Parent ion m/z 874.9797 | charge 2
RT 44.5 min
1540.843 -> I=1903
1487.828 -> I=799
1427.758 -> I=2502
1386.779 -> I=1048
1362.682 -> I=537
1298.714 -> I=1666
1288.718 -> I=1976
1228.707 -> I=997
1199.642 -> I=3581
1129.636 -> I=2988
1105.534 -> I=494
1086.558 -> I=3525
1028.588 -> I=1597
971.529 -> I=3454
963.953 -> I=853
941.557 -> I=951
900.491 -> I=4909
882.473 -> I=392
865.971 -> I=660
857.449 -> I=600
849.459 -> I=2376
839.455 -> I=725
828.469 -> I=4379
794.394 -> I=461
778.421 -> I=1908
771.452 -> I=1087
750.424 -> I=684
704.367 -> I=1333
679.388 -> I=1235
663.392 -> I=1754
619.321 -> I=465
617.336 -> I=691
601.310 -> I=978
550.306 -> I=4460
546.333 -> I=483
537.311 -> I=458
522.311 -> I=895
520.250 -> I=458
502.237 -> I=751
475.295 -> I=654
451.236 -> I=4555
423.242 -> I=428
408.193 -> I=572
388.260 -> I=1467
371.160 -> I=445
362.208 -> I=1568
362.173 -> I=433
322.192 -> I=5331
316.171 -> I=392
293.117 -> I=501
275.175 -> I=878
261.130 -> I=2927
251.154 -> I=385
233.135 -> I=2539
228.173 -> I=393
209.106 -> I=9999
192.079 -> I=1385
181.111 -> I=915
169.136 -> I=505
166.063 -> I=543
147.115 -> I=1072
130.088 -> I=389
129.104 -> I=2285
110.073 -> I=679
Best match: AHIEVLDAPVSGGDLGAK
Confidence: very high
Also possible: none
PTMs: none
Calculated mass: 1747.9105 Da
Error: +19.6 ppm
Share of listed intensity explained: 64%
Cleavages seen: 13 of 17
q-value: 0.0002
From protein: Oxidoreductase (CKN69_08000, A0A7Z8G4S7)
Protein positions: 112-129
Protein's organism: Carnobacterium divergens
Fragment annotation:
1540.843 -> I=1903 y(16)+
1487.828 -> I=799 ?
1427.758 -> I=2502 y(15)+
1386.779 -> I=1048 ?
1362.682 -> I=537 ?
1298.714 -> I=1666 y(14)+
1288.718 -> I=1976 ?
1228.707 -> I=997 ?
1199.642 -> I=3581 y(13)+
1129.636 -> I=2988 ?
1105.534 -> I=494 ?
1086.558 -> I=3525 y(12)+
1028.588 -> I=1597 ?
971.529 -> I=3454 y(11)+
963.953 -> I=853 ?
941.557 -> I=951 ?
900.491 -> I=4909 y(10)+
882.473 -> I=392 y(10)-H2O+
865.971 -> I=660 prec-H2O++
857.449 -> I=600 ?
849.459 -> I=2376 b(8)+
839.455 -> I=725 y(17)++
828.469 -> I=4379 ?
794.394 -> I=461 ?
778.421 -> I=1908 b(7)+
771.452 -> I=1087 ?
750.424 -> I=684 a(7)+
704.367 -> I=1333 y(8)+
679.388 -> I=1235 ?
663.392 -> I=1754 b(6)+
619.321 -> I=465 ?
617.336 -> I=691 y(7)+
601.310 -> I=978 ?
550.306 -> I=4460 b(5)+
546.333 -> I=483 ?
537.311 -> I=458 ?
522.311 -> I=895 a(5)+
520.250 -> I=458 ?
502.237 -> I=751 ?
475.295 -> I=654 ?
451.236 -> I=4555 b(4)+
423.242 -> I=428 a(4)+
408.193 -> I=572 ?
388.260 -> I=1467 y(4)+
371.160 -> I=445 ?
362.208 -> I=1568 ?
362.173 -> I=433 ?
322.192 -> I=5331 b(3)+
316.171 -> I=392 ?
293.117 -> I=501 ?
275.175 -> I=878 y(3)+
261.130 -> I=2927 ?
251.154 -> I=385 int(HI)
233.135 -> I=2539 ?
228.173 -> I=393 ?
209.106 -> I=9999 b(2)+
192.079 -> I=1385 ?
181.111 -> I=915 a(2)+
169.136 -> I=505 ?
166.063 -> I=543 ?
147.115 -> I=1072 y(1)+
130.088 -> I=389 y(1)-NH3+
129.104 -> I=2285 y(1)-H2O+
110.073 -> I=679 imm. H

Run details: Conditions of this sample: material: bacterial cells; medium: meat simulation medium; time: exponential growth phase. Proteins were subjected to digestion with trypsin. Recorded with HCD fragmentation (instrument: Q Exactive HF-X).